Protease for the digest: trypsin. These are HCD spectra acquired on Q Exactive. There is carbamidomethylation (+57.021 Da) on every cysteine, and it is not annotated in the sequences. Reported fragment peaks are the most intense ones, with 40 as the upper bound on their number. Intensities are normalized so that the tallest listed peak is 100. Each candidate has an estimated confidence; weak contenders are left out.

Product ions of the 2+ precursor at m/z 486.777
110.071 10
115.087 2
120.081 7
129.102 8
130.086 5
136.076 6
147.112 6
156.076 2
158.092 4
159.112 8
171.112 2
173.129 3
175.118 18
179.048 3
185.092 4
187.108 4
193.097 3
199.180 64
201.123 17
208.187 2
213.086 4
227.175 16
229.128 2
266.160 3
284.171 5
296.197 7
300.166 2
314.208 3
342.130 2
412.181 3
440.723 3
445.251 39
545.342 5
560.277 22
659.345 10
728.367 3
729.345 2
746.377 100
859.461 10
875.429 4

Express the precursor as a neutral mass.
It is 971.539 Da, since (m/z − 1.00728) × 2 gives that value.

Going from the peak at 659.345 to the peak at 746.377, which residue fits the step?
Measured gap 87.032 versus residue mass 87.032: a match to serine (S).

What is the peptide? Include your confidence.
IISVN[Deamidated]GAAAR - 99%

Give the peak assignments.
- y1, 175.12
- y5, 445.25
- y6, 560.28
- y7, 659.35
- y8, 746.38
- y9, 859.46
- b2, 227.18
- b3, 314.21
- y1-NH3, 158.09
- y2-NH3, 229.13
- y3-NH3, 300.17
- y8-H2O, 728.37
- y8-NH3, 729.35
- b3-H2O, 296.20
- a2, 199.18
- SV-CO internal, 159.11
- IS-CO internal, 173.13
- SV internal, 187.11
- IS internal, 201.12

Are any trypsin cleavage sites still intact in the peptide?
No missed sites.

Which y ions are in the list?
y1, y5, y6, y7, y8 and y9.

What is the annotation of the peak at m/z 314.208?
m/z 314.208 is b3: the first 3 residues (IIS), charge 1+.